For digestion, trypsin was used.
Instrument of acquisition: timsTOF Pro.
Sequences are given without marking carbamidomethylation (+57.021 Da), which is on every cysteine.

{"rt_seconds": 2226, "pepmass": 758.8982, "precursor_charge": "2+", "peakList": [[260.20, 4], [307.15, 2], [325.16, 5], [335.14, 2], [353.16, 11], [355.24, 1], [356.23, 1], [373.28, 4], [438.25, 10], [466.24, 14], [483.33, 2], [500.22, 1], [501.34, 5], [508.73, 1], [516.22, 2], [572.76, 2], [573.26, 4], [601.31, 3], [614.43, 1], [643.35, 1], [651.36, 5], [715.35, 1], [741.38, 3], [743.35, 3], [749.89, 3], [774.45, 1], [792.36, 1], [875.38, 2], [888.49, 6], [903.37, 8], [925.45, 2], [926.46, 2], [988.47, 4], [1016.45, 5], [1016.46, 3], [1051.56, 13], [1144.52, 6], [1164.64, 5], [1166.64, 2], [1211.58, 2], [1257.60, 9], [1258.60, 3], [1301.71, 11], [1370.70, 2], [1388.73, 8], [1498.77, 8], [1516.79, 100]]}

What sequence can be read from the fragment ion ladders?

The precursor's neutral mass is 1515.782 Da, given m/z 758.8982 and charge 2+.

y ladder, starting at 19.018 for water plus a proton, read from the C-terminus:
y2 260.20: +241.18 = possibly K + L/I
y3 373.28: +113.08 = L/I
y4 501.34: +128.06 = Q
y5 614.43: +113.09 = L/I
y6 774.45: +160.02 = C(+57.02)
y7 888.49: +114.04 = N
y8 1051.56: +163.07 = Y
y9 1164.64: +113.08 = L/I
y10 1301.71: +137.07 = H
y11 1388.73: +87.02 = S
Last y -> MH+ (whole peptide): 128.06 = possibly Q, or A + G

Reading the b ions from the N-terminus, with a proton (1.007) as the start:
b ion 353.16: +352.15 = an open gap
b ion 466.24: +113.08 = L/I
b ion 743.35: +277.11 = possibly N + Y
b ion 903.37: +160.02 = C(+57.02)
b ion 1016.46: +113.09 = L/I
b ion 1144.52: +128.06 = Q
b ion 1257.60: +113.08 = L/I
b ion 1370.70: +113.10 = L/I
From the final b ion to the whole peptide (MH+ minus water): 128.08 = K

What the steps support is [gap 128.06]SHLYNCLQLLK; they leave the rest open. Read L as L or I.

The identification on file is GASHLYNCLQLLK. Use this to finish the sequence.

128.06: GA, 128.059 by calculation
The whole peptide comes to 1515.787 Da, against 1515.782 measured.

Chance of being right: 0.99
Marked peaks:
260.20  y2
325.16  a4
335.14  b4-H2O
353.16  b4
355.24  int(LQL)
373.28  y3
438.25  a5
466.24  b5
483.33  y4-H2O
500.22  b9-NH3²⁺
501.34  y4
508.73  b9²⁺
516.22  int(NCLQ)
572.76  b10²⁺
614.43  y5
651.36  y10²⁺
715.35  a7
743.35  b7
749.89  p-H2O²⁺
774.45  y6
875.38  a8
888.49  y7
903.37  b8
988.47  a9
1016.46  b9
1051.56  y8
1144.52  b10
1164.64  y9
1257.60  b11
1258.60  b11+i
1301.71  y10
1370.70  b12
1388.73  y11
1516.79  p